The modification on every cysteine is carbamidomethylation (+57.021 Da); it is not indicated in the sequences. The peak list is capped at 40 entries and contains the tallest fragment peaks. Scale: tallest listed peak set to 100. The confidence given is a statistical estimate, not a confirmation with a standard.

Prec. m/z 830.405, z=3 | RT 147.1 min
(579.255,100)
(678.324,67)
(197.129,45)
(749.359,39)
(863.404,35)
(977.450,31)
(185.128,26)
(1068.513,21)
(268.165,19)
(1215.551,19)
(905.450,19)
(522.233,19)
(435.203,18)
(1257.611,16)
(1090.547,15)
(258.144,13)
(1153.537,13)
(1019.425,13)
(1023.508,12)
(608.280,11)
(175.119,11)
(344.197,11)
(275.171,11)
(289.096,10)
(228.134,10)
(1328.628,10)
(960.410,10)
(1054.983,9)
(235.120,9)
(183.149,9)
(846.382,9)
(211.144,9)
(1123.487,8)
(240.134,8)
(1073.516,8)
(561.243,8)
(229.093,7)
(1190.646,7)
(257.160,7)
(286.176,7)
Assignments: 275.17 [y2 +QK] | 435.20 [y3 +C] | 522.23 [y4 +S] | 579.26 [y5 +G] | 678.32 [y6 +V] | 749.36 [y7 +A] | 863.40 [y8 +N] | 977.45 [y9 +N] | 1054.98 [y17^2] | 185.13 [b2 +IA] | 257.16 [y2-H2O] | 258.14 [y2-NH3] | 561.24 [y5-H2O] | 846.38 [y8-NH3] | 960.41 [y9-NH3] | 1073.52 [y10-NH3] | 197.13 [internal-PV] | 228.13 [internal-LN] | 229.09 [internal-NN] | 268.17 [internal-APV] | 289.10 [internal-CQ] | 344.20 [internal-PVF]
Sequence: IAPVFFREEYM(+15.99)LNNAVGSCQK
Conf.: 99%
Lower-ranked matches: none
Formula: C110H169N29O33S2 | Calculated monoisotopic mass: 2488.1879 Da | Bond coverage: 10 of 20 | Source protein: 3-hydroxyisobutyryl-CoA hydrolase, mitochondrial (HIBCH, Q6NVY1)

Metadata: Sample organism: Homo sapiens. The sample: material: cell line; strain: OVCAR5. The proteins had been digested by trypsin. Ions fragmented via HCD.